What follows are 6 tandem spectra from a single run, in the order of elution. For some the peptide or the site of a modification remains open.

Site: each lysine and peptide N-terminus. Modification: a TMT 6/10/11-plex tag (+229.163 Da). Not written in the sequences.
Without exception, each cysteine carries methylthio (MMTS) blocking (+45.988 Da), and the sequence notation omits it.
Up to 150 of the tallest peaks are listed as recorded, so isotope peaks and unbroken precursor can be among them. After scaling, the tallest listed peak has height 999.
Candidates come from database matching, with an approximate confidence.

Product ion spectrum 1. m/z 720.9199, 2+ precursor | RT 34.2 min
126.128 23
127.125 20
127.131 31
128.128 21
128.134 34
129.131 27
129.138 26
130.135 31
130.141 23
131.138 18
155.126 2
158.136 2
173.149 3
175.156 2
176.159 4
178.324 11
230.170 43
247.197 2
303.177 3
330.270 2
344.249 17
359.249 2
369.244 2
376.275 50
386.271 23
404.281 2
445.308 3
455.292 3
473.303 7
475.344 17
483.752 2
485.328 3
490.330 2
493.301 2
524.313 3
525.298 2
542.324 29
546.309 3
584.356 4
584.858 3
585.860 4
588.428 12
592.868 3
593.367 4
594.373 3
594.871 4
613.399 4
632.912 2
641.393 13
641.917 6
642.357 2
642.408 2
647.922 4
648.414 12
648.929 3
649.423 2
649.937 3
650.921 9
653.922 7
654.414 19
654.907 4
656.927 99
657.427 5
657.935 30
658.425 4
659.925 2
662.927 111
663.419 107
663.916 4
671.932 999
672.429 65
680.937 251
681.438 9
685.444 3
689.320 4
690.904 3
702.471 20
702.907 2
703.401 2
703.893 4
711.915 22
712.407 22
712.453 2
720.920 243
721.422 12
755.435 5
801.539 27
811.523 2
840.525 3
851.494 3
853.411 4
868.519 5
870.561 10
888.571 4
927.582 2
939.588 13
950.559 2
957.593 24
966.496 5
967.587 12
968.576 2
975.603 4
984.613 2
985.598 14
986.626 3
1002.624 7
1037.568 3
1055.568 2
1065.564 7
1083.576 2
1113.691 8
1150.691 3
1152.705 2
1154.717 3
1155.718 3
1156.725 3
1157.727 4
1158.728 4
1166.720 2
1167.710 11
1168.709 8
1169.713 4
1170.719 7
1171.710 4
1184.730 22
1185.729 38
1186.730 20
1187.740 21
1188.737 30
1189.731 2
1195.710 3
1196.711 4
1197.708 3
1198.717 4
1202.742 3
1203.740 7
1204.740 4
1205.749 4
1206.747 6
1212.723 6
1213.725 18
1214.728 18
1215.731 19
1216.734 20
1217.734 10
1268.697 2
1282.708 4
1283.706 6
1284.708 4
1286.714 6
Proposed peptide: RSS(+79.97)VNLVK
Estimated confidence: tentative
Lower-ranked matches: RS(+79.97)SVNLVK (tentative)
Neutral mass: 1439.825 Da
Ion assignments for the leading candidate: [(376.275, "y1 +K"), (475.344, "y2 +V"), (588.428, "y3 +L"), (702.471, "y4 +N"), (801.539, "y5 +V"), (1055.568, "y7 +SS(+79.97)"), (386.271, "b1 +R"), (473.303, "b2 +S"), (853.411, "b5 +S(+79.97)VN"), (966.496, "b6 +L"), (483.752, "b6(2+)"), (1065.564, "b7 +V"), (359.249, "y1-17"), (685.444, "y4-17"), (870.561, "y6-98"), (957.593, "y7-98"), (1037.568, "y7-18"), (455.292, "b2-18"), (542.324, "b3-98"), (641.393, "b4-98"), (755.435, "b5-98"), (868.519, "b6-98"), (967.587, "b7-98"), (445.308, "a2"), (671.932, "prec-98(2+)"), (711.915, "prec-18(2+)"), (712.407, "prec-17(2+)"), (720.920, "prec(2+)"), (230.170, "intact tag"), (126.128, "reporter ion"), (127.125, "reporter ion"), (127.131, "reporter ion"), (128.128, "reporter ion"), (128.134, "reporter ion"), (129.131, "reporter ion"), (129.138, "reporter ion"), (130.135, "reporter ion"), (130.141, "reporter ion"), (131.138, "reporter ion"), (672.429, "prec-98(2+) isotope"), (721.422, "prec(2+) isotope")]

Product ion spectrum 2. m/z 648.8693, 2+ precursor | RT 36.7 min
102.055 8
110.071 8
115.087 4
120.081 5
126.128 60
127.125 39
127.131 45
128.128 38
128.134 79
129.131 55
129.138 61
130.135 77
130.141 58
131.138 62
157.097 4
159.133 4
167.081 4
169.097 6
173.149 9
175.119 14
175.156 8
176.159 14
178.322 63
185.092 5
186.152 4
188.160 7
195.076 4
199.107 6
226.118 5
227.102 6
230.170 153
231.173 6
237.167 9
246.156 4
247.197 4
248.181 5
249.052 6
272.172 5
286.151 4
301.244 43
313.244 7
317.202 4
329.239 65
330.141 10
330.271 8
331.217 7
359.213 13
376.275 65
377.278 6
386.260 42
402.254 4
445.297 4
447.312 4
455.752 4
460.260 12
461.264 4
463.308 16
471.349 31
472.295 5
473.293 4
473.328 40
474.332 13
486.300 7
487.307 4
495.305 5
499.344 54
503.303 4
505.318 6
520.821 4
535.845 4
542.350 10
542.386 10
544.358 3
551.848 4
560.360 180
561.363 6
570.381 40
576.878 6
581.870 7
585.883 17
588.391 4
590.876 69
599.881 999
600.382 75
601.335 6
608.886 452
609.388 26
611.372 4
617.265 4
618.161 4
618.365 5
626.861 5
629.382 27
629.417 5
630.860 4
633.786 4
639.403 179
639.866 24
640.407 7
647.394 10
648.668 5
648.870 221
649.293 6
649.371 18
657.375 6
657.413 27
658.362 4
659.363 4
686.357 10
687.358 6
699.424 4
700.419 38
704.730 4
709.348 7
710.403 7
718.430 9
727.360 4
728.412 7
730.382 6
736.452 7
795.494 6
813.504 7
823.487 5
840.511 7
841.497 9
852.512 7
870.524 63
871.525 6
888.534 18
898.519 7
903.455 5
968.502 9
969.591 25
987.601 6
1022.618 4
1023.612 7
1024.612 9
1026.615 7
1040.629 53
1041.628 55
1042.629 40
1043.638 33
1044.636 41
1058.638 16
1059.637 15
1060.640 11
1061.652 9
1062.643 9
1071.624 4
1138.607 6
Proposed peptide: VGLAS(+79.97)PSK
Estimated confidence: confident
Bond coverage: 7 of 7
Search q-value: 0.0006
Neutral mass: 1295.724 Da
Ion assignments: [(376.275, "y1 +K"), (463.308, "y2 +S"), (560.360, "y3 +P"), (727.360, "y4 +S(+79.97)"), (968.502, "y7 +GLA"), (329.239, "b1 +V"), (386.260, "b2 +G"), (499.344, "b3 +L"), (570.381, "b4 +A"), (445.297, "y2-18"), (542.350, "y3-18"), (629.382, "y4-98"), (709.348, "y4-18"), (700.419, "y5-98"), (813.504, "y6-98"), (870.524, "y7-98"), (639.403, "b5-98"), (736.452, "b6-98"), (823.487, "b7-98"), (903.455, "b7-18"), (301.244, "a1"), (471.349, "a3"), (542.386, "a4"), (599.881, "prec-98(2+)"), (639.866, "prec-18(2+)"), (648.870, "prec(2+)"), (157.097, "PS-28 internal"), (167.081, "PS-18 internal"), (185.092, "PS internal"), (230.170, "intact tag"), (126.128, "reporter ion"), (127.125, "reporter ion"), (127.131, "reporter ion"), (128.128, "reporter ion"), (128.134, "reporter ion"), (129.131, "reporter ion"), (129.138, "reporter ion"), (130.135, "reporter ion"), (130.141, "reporter ion"), (131.138, "reporter ion"), (231.173, "intact tag isotope"), (377.278, "y1 isotope"), (561.363, "y3 isotope"), (600.382, "prec-98(2+) isotope"), (640.407, "b5-98 isotope"), (649.371, "prec(2+) isotope"), (871.525, "y7-98 isotope")]

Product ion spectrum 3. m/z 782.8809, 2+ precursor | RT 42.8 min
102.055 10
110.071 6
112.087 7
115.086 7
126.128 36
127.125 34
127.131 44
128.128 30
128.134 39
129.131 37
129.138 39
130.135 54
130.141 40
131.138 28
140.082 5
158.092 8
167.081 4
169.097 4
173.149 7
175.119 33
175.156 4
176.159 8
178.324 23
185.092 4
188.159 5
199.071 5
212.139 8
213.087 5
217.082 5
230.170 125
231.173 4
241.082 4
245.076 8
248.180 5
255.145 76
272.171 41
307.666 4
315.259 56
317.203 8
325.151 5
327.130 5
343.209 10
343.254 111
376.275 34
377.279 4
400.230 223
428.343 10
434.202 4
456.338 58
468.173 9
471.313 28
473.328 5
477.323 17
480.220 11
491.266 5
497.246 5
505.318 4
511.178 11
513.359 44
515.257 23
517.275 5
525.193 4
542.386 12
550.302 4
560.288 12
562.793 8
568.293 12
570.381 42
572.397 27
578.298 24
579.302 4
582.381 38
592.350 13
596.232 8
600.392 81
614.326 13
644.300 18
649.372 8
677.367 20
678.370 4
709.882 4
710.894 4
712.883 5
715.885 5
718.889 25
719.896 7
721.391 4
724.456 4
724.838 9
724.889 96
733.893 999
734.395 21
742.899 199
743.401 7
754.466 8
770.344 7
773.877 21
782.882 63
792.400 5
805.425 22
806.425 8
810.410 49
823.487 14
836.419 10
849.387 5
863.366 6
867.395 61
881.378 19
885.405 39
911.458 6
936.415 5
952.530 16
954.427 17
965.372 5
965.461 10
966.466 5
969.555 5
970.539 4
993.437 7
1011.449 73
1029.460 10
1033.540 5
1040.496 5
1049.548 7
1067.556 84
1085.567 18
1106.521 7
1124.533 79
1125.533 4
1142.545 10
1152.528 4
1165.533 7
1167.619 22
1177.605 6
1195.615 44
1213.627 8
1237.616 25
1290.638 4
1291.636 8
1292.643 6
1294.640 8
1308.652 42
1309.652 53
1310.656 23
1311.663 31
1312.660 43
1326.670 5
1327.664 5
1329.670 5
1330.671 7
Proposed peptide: LLGSPGS(+79.97)EDGAPR
Estimated confidence: tentative
Lower-ranked matches: LLGS(+79.97)PGSEDGAPR (tentative)
Neutral mass: 1563.747 Da
Ion assignments for the leading candidate: [(175.119, "y1 +R"), (272.171, "y2 +P"), (343.209, "y3 +A"), (400.230, "y4 +G"), (515.257, "y5 +D"), (644.300, "y6 +E"), (965.372, "y9 +PGS(+79.97)"), (343.254, "b1 +L"), (456.338, "b2 +L"), (513.359, "b3 +G"), (600.392, "b4 +S"), (754.466, "b6 +PG"), (1165.533, "b9 +S(+79.97)ED"), (158.092, "y1-17"), (255.145, "y2-17"), (497.246, "y5-18"), (770.344, "y8-98"), (867.395, "y9-98"), (434.202, "y9-98(2+)"), (954.427, "y10-98"), (1011.449, "y11-98"), (1124.533, "y12-98"), (582.381, "b4-18"), (823.487, "b7-98"), (952.530, "b8-98"), (1067.556, "b9-98"), (1195.615, "b11-98"), (315.259, "a1"), (428.343, "a2"), (572.397, "a4"), (733.893, "prec-98(2+)"), (773.877, "prec-18(2+)"), (782.882, "prec(2+)"), (167.081, "SP-18 internal"), (169.097, "AP internal"), (185.092, "SP internal"), (217.082, "ED-28 internal"), (245.076, "ED internal"), (102.055, "Imm-E"), (112.087, "Imm-R-17"), (230.170, "intact tag"), (126.128, "reporter ion"), (127.125, "reporter ion"), (127.131, "reporter ion"), (128.128, "reporter ion"), (128.134, "reporter ion"), (129.131, "reporter ion"), (129.138, "reporter ion"), (130.135, "reporter ion"), (130.141, "reporter ion"), (131.138, "reporter ion"), (231.173, "intact tag isotope"), (734.395, "prec-98(2+) isotope"), (1125.533, "y12-98 isotope")]

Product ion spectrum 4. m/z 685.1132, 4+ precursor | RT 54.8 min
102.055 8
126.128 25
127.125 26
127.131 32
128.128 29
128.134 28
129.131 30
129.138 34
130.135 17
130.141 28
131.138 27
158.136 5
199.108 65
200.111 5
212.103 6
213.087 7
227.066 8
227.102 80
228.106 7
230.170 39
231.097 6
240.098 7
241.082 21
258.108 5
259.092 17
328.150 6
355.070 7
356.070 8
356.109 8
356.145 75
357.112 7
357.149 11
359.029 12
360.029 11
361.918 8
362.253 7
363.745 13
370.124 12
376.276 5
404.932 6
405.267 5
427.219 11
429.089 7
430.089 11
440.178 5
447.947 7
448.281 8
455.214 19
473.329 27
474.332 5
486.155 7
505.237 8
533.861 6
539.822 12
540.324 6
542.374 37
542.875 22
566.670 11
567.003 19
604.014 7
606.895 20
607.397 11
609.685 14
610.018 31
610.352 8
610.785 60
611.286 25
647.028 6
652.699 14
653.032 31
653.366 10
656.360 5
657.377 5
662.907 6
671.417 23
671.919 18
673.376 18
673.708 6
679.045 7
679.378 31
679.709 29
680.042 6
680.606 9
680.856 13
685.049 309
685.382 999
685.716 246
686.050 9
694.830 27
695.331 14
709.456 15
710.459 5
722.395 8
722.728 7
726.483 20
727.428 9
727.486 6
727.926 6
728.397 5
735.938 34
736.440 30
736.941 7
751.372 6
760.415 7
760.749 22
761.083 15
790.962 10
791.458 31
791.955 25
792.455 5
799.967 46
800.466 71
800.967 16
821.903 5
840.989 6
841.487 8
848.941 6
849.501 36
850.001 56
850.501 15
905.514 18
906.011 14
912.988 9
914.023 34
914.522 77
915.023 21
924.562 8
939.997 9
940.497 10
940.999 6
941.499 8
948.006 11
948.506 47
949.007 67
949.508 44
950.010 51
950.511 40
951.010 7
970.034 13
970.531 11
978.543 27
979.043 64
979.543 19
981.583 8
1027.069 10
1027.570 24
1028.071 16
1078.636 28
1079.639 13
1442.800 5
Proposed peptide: GSGRSS(+79.97)PAPNPALASPGPAQLQLVR
Estimated confidence: tentative
Lower-ranked matches: GSGRS(+79.97)SPAPNPALASPGPAQLQLVR (doubtful); GS(+79.97)GRSSPAPNPALASPGPAQLQLVR (doubtful)
Neutral mass: 2736.424 Da
Ion assignments for the leading candidate: [(924.562, "y8"), (981.583, "y9 +G"), (1078.636, "y10 +P"), (539.822, "y10(2+)"), (505.237, "b8(2+)"), (610.785, "b10(2+) +PN"), (694.830, "b12(2+) +PA"), (751.372, "b13(2+) +L"), (1027.069, "y21-98(2+)"), (680.606, "prec-18(4+)"), (680.856, "prec-17(4+)"), (230.170, "intact tag"), (126.128, "reporter ion"), (127.125, "reporter ion"), (127.131, "reporter ion"), (128.128, "reporter ion"), (128.134, "reporter ion"), (129.131, "reporter ion"), (129.138, "reporter ion"), (130.135, "reporter ion"), (130.141, "reporter ion"), (131.138, "reporter ion"), (540.324, "y10(2+) isotope"), (611.286, "b10(2+) isotope"), (695.331, "b12(2+) isotope"), (1027.570, "y21-98(2+) isotope"), (1028.071, "y21-98(2+) 2nd isotope"), (1079.639, "y10 isotope")]

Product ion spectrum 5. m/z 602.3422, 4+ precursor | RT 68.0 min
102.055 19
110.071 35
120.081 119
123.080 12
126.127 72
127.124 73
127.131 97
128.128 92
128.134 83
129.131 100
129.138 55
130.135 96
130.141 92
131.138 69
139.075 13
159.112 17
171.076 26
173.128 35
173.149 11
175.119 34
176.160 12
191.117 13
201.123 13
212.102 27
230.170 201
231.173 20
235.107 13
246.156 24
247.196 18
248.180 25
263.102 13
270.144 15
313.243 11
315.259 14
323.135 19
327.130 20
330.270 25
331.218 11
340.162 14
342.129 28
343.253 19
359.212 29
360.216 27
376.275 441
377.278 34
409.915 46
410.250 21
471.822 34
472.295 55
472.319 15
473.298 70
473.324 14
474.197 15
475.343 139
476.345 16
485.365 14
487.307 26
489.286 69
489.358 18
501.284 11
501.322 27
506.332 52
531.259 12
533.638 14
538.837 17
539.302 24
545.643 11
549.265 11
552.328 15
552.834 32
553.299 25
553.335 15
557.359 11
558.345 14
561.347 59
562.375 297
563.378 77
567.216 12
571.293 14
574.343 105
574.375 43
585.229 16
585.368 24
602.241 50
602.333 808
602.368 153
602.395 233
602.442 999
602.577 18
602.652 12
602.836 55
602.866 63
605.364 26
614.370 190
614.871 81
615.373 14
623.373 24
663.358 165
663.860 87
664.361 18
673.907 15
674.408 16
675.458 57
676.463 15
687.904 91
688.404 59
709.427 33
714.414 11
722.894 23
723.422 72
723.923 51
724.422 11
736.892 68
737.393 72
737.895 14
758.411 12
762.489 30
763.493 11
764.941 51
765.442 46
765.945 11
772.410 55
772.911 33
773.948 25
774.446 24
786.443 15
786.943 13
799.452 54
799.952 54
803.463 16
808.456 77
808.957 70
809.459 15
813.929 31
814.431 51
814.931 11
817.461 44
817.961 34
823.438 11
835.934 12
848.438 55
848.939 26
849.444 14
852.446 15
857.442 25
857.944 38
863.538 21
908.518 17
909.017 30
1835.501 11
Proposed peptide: LEIKS(+79.97)TDFATSLSVK
Estimated confidence: fairly confident
Lower-ranked matches: LEIKST(+79.97)DFATSLSVK (doubtful)
Bond coverage: 11 of 14
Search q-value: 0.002
Neutral mass: 2405.340 Da
Ion assignments for the leading candidate: [(376.275, "y1 +K"), (475.343, "y2 +V"), (562.375, "y3 +S"), (675.458, "y4 +L"), (762.489, "y5 +S"), (863.538, "y6 +T"), (343.253, "b1 +L"), (472.295, "b2 +E"), (471.822, "b4(2+) +IK"), (663.358, "b7(2+) +S(+79.97)TD"), (736.892, "b8(2+) +F"), (772.410, "b9(2+) +A"), (506.332, "b5-98(2+)"), (614.370, "b7-98(2+)"), (687.904, "b8-98(2+)"), (723.422, "b9-98(2+)"), (773.948, "b10-98(2+)"), (813.929, "b10-18(2+)"), (817.461, "b11-98(2+)"), (857.442, "b11-18(2+)"), (857.944, "b11-17(2+)"), (315.259, "a1"), (173.128, "SL-28 internal"), (201.123, "SL internal"), (235.107, "DF-28 internal"), (263.102, "DF internal"), (102.055, "Imm-E"), (120.081, "Imm-F"), (230.170, "intact tag"), (126.127, "reporter ion"), (127.124, "reporter ion"), (127.131, "reporter ion"), (128.128, "reporter ion"), (128.134, "reporter ion"), (129.131, "reporter ion"), (129.138, "reporter ion"), (130.135, "reporter ion"), (130.141, "reporter ion"), (131.138, "reporter ion"), (231.173, "intact tag isotope"), (377.278, "y1 isotope"), (472.319, "b4(2+) isotope"), (476.345, "y2 isotope"), (563.378, "y3 isotope"), (614.871, "b7-98(2+) isotope"), (615.373, "b7-98(2+) 2nd isotope"), (663.860, "b7(2+) isotope"), (664.361, "b7(2+) 2nd isotope"), (676.463, "y4 isotope"), (688.404, "b8-98(2+) isotope"), (723.923, "b9-98(2+) isotope"), (724.422, "b9-98(2+) 2nd isotope"), (737.393, "b8(2+) isotope"), (737.895, "b8(2+) 2nd isotope"), (763.493, "y5 isotope"), (772.911, "b9(2+) isotope"), (774.446, "b10-98(2+) isotope"), (814.431, "b10-18(2+) isotope"), (814.931, "b10-18(2+) 2nd isotope"), (817.961, "b11-98(2+) isotope")]

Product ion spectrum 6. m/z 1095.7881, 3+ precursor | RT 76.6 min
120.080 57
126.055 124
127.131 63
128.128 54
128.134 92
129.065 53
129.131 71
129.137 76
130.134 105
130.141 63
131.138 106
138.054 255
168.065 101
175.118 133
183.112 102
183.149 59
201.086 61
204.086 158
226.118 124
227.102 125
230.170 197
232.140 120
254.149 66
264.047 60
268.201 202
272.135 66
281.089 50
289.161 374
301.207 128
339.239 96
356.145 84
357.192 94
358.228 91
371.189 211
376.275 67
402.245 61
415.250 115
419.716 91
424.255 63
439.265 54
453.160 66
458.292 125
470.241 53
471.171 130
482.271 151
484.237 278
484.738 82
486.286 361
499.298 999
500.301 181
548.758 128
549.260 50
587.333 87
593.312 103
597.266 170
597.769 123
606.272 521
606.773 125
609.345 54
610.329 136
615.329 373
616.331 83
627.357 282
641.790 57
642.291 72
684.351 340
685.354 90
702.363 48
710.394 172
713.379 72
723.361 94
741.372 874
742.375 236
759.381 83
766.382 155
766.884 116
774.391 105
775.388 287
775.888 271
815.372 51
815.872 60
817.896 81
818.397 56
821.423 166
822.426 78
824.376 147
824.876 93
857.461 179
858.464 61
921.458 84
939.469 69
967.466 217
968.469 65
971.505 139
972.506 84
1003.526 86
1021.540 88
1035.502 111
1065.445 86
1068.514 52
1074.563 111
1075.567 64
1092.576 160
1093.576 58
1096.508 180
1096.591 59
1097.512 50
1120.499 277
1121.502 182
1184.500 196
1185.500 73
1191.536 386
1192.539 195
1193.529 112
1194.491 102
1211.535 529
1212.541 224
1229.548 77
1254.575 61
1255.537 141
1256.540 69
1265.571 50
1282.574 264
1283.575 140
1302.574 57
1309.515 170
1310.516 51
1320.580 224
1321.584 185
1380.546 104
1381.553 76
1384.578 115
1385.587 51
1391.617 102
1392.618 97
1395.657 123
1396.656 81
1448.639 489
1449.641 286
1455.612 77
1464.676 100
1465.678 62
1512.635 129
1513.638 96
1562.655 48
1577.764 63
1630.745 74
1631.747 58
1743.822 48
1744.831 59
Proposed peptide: AGGAES(+79.97)GPEEDALS(+79.97)LGAEACNFM(+15.99)QPLGGR
Estimated confidence: confident
Bond coverage: 23 of 28
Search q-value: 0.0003
Neutral mass: 3284.342 Da
Ion assignments: [(175.118, "y1 +R"), (232.140, "y2 +G"), (289.161, "y3 +G"), (402.245, "y4 +L"), (499.298, "y5 +P"), (627.357, "y6 +Q"), (774.391, "y7 +M(+15.99)"), (921.458, "y8 +F"), (1035.502, "y9 +N"), (1184.500, "y10 +C"), (1255.537, "y11 +A"), (1384.578, "y12 +E"), (1455.612, "y13 +A"), (1512.635, "y14 +G"), (301.207, "b1 +A"), (358.228, "b2 +G"), (415.250, "b3 +G"), (486.286, "b4 +A"), (615.329, "b5 +E"), (1065.445, "b9"), (1194.491, "b10 +E"), (1309.515, "b11 +D"), (1380.546, "b12 +A"), (272.135, "y3-17"), (482.271, "y5-17"), (610.329, "y6-17"), (710.394, "y7-64"), (857.461, "y8-64"), (971.505, "y9-64"), (1120.499, "y10-64"), (1191.536, "y11-64"), (1320.580, "y12-64"), (1391.617, "y13-64"), (1448.639, "y14-64"), (684.351, "b6-98"), (741.372, "b7-98"), (967.466, "b9-98"), (1211.535, "b11-98"), (1282.574, "b12-98"), (1395.657, "b13-98"), (1562.655, "b14-98"), (458.292, "a4"), (587.333, "a5"), (129.065, "GA internal"), (201.086, "AE internal"), (226.118, "QP internal"), (227.102, "PE internal"), (264.047, "CN internal"), (281.089, "LS(+79.97) internal"), (356.145, "PEE internal"), (371.189, "LGAE internal"), (471.171, "PEED internal"), (120.080, "Imm-F"), (230.170, "intact tag"), (127.131, "reporter ion"), (128.128, "reporter ion"), (128.134, "reporter ion"), (129.131, "reporter ion"), (129.137, "reporter ion"), (130.134, "reporter ion"), (130.141, "reporter ion"), (131.138, "reporter ion"), (500.301, "y5 isotope"), (616.331, "b5 isotope"), (685.354, "b6-98 isotope"), (742.375, "b7-98 isotope"), (858.464, "y8-64 isotope"), (968.469, "b9-98 isotope"), (972.506, "y9-64 isotope"), (1121.502, "y10-64 isotope"), (1185.500, "y10 isotope"), (1192.539, "y11-64 isotope"), (1212.541, "b11-98 isotope"), (1256.540, "y11 isotope"), (1283.575, "b12-98 isotope"), (1310.516, "b11 isotope"), (1321.584, "y12-64 isotope"), (1381.553, "b12 isotope"), (1385.587, "y12 isotope"), (1392.618, "y13-64 isotope"), (1396.656, "b13-98 isotope"), (1449.641, "y14-64 isotope"), (1513.638, "y14 isotope")]

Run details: Organism of origin: Mus musculus. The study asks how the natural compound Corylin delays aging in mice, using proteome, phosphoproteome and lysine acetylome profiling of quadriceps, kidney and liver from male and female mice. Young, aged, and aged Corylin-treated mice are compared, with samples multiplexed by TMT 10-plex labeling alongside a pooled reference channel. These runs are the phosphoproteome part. The sample: strain: C57BL/6J; material: quadriceps muscle; extract: TiO2 phosphopeptide enrichment (acetyl-lysine flow-through); sex: female; mixed groups: young, aged, aged + Corylin, pooled reference. The protease used was trypsin. The experiment used Orbitrap Fusion Lumos as its mass spectrometer.